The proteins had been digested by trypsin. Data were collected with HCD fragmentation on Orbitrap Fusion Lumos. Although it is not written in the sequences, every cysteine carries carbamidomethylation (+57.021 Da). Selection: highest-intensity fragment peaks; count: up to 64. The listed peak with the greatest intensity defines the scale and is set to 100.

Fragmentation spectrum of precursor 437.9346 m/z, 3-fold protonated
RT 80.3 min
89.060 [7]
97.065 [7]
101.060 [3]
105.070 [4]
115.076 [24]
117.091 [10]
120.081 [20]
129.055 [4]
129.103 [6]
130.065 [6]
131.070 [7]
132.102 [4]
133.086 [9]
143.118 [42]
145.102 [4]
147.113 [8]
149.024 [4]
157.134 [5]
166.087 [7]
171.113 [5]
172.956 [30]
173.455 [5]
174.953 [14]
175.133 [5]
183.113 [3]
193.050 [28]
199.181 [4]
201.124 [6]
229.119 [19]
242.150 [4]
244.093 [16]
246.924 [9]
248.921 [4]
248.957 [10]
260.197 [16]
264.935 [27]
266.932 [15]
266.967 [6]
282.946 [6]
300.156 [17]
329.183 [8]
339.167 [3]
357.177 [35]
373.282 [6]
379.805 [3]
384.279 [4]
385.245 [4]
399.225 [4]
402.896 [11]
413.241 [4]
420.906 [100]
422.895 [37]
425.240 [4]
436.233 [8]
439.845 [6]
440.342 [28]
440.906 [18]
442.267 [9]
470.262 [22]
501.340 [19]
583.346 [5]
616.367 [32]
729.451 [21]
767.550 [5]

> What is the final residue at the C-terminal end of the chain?
Lysine, i.e. K.

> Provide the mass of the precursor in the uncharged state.
1310.782 Da, calculated as (m/z − 1.00728) × 3.

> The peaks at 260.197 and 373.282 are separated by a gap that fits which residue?
Peak-to-peak difference 113.085; matches leucine or isoleucine (L/I), residue mass 113.084.

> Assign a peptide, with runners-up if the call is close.
GIIDAILDGAILK
Confidence: 0.99

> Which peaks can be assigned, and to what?
147.11 → y(1)
260.20 → y(2)
373.28 → y(3)
501.34 → y(5)
616.37 → y(6)
729.45 → y(7)
171.11 → b(2)
399.23 → b(4)
470.26 → b(5)
583.35 → b(6)
129.10 → y(1)-H2O
143.12 → a(2)
442.27 → a(5)
242.15 → int(GAI)
244.09 → int(DGA)
300.16 → int(IDA)
357.18 → int(LDGA)
413.24 → int(IIDA)

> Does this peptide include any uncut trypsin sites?
No missed cleavages.

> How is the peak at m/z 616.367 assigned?
The peak at m/z 616.367 is y(6): the last 6 residues (DGAILK), charge 1+.

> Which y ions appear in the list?
y1, y2, y3, y5, y6 and y7.

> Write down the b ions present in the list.
b2, b4, b5 and b6.